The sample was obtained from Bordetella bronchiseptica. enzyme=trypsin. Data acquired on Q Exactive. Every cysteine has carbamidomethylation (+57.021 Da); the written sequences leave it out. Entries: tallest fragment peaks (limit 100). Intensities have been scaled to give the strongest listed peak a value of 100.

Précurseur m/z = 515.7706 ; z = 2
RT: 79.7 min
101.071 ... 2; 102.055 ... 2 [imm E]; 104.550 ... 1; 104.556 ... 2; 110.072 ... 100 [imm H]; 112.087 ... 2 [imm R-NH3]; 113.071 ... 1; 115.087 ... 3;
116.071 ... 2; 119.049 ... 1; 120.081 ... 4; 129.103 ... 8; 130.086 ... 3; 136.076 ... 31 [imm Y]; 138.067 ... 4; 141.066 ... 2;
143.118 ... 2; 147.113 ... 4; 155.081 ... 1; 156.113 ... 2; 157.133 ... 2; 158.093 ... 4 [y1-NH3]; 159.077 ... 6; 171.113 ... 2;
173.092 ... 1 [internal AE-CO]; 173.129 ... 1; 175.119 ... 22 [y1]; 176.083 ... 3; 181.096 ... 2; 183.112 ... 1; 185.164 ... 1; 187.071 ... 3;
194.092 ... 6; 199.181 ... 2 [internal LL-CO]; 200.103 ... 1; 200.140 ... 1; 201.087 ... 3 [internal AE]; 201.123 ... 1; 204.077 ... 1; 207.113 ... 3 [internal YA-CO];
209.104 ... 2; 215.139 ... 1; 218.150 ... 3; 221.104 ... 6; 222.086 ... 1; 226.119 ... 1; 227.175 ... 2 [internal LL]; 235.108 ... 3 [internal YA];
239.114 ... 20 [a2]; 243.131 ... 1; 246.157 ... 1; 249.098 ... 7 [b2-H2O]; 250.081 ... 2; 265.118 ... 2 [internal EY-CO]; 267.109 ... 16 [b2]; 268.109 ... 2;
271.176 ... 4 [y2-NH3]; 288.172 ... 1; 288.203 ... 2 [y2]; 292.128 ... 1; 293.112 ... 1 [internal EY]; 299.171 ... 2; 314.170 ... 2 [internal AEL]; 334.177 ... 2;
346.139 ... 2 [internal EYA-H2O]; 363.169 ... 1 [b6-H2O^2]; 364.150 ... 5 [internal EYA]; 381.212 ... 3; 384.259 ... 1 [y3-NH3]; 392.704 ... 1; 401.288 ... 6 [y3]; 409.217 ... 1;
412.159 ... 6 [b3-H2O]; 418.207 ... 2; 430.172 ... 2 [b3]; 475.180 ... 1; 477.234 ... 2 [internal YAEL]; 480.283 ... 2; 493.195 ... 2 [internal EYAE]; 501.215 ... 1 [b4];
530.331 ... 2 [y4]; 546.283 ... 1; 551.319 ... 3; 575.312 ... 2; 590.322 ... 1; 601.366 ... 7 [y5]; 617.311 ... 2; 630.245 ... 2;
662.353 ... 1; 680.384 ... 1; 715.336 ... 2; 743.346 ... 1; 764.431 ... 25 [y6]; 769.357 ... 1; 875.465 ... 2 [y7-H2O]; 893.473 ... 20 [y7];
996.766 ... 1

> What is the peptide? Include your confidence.
HEYAELLR, near certain